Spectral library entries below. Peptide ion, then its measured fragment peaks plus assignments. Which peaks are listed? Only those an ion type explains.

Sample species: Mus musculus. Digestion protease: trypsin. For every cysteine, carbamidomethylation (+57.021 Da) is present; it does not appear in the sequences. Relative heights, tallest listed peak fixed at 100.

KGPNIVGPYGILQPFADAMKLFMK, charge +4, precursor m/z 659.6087
101.071 14 imm. Q
120.081 100 imm. F
129.102 35 y1-H2O
130.086 11 y1-NH3
136.076 21 imm. Y
143.118 28 GI-CO internal
147.113 19 y1
155.081 11 GP internal
171.113 19 GI internal
217.134 29 PF-CO internal
233.165 32 LF-CO internal
242.150 45 LQ internal
245.128 19 PF internal
261.159 8 LF internal
278.155 12 y2
325.186 8 b7-NH3++
355.234 8 ILQ internal
425.220 10 y3
431.193 9 PFAD internal
492.267 11 b10++
510.305 23 b5
527.774 8 y9++
538.303 9 y4
601.311 11 y10++
609.376 17 b6
649.835 82 y11++
666.394 70 b7
704.858 24 y12-H2O++
705.354 42 y12-NH3++
770.417 8 y13++
797.443 11 y6
868.482 13 y7
983.525 82 b10
985.514 11 b19++
1054.536 22 y9
1096.615 31 b11
1201.611 10 y10
1298.667 43 y11
Certainty: 99%